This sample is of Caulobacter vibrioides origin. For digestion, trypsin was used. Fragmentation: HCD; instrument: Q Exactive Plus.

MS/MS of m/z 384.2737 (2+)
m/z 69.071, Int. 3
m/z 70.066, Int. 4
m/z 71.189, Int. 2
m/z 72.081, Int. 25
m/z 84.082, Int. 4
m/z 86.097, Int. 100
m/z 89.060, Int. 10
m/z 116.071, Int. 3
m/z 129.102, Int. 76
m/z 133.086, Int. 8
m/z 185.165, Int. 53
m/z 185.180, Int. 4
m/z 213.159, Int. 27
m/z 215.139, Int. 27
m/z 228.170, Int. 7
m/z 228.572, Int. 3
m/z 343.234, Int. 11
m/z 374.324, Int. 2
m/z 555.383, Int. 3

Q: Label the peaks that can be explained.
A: 215.139 y2; 343.234 y3; 555.383 y5; 213.159 b2; 185.165 a2; 228.170 internal-VK; 70.066 P immonium; 72.081 V immonium; 84.082 K-NH3 immonium; 86.097 L/I immonium

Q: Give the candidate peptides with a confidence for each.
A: IVLVKPV
Reliability: fairly high, 95%